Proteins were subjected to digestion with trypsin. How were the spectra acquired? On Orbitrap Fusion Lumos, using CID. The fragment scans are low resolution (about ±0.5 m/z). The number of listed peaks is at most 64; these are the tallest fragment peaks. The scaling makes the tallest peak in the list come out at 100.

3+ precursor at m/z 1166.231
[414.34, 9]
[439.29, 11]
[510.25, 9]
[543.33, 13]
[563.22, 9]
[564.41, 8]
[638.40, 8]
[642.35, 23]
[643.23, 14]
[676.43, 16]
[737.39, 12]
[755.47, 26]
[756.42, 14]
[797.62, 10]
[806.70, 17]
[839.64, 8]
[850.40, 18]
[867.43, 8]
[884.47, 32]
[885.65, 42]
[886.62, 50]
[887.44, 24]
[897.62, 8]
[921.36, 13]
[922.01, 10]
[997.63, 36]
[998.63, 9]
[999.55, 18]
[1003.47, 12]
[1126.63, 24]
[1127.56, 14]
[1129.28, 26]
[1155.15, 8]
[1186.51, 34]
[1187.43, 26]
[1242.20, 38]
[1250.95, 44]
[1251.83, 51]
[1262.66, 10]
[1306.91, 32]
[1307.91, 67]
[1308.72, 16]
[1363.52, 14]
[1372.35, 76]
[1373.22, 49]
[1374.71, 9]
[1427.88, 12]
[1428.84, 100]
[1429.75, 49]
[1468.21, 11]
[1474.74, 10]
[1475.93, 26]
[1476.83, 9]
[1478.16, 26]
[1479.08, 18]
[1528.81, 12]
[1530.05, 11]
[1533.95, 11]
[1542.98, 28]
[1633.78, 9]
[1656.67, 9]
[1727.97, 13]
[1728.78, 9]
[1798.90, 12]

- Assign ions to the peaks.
  563.22 is y5; 676.43 is y6 +I; 886.62 is y8 +PL; 1262.66 is y11 +VNY; 1474.74 is y13 +PD; 806.70 is y14++ +H; 850.40 is y15++ +S; 885.65 is y16++ +A; 921.36 is y17++ +A; 1186.51 is y21++; 1250.95 is y22++ +E; 1478.16 is y26++; 414.34 is b4; 543.33 is b5 +E; 642.35 is b6 +V; 755.47 is b7 +I; 884.47 is b8 +E; 997.63 is b9 +I; 1126.63 is b10 +E; 1528.81 is b13 +DWT; 1727.97 is b15 +QA; 1798.90 is b16 +A; 737.39 is b7-H2O; 867.43 is b8-NH3; 756.42 is b7 isotope; 887.44 is y8 isotope; 998.63 is b9 isotope; 1127.56 is b10 isotope; 1728.78 is b15 isotope

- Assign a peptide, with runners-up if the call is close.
  ADQVEVIEIEDWTQAASHPDVNYPLIAMEGR, firm, 99%

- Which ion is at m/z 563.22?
  m/z 563.22 is due to y5, that is, the last 5 residues (AMEGR), charge 1+.

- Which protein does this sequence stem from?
  3-oxoacyl-[acyl-carrier-protein] synthase 3 (H641_00814, U1FFC8), residues 195 to 225 (other genes whose proteins hold it: 1).

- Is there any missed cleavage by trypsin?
  Zero.

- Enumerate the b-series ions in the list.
  b4, b5, b6, b7, b8, b9, b10, b13, b15 and b16.